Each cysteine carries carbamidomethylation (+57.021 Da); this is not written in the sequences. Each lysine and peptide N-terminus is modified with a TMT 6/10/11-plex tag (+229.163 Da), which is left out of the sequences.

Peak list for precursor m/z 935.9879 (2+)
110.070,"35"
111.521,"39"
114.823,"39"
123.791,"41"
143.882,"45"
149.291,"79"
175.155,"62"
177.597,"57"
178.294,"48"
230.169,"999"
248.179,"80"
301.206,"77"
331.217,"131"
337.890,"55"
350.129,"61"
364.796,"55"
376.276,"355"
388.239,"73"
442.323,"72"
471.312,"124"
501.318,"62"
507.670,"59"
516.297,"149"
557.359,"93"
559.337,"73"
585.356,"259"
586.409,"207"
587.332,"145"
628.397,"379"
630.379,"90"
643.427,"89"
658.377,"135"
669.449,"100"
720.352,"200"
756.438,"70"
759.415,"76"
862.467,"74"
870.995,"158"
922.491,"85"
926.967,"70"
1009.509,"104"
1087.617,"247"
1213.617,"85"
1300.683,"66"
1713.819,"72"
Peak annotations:
376.276 y1
759.415 y5
922.491 y6
1009.509 y7
331.217 b1
388.239 b2
516.297 b3
587.332 b4
658.377 b5
862.467 b7
1213.617 b10
559.337 a4
630.379 a5
926.967 precursor-H2O^2+
230.169 whole tag
Best match: TGQAAGFSYTD[-18.0106]ANK
Confidence: possible, 45%
Close rivals: TGQAAGFSYT[-18.0106]DANK, possible, 40%
Too few site-determining ions to place the modification firmly.

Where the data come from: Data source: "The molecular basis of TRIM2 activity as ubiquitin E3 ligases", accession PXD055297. The study covers Homo sapiens and Mus musculus. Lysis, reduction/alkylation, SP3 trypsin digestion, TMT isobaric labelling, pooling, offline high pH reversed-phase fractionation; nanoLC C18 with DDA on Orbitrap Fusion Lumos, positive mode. Experimental condition: method: TMT isobaric labelling, high pH reversed-phase fractionation, nanoLC-MS/MS DDA; fraction: fraction 11. Digested with trypsin. For these spectra the fragmentation method was HCD.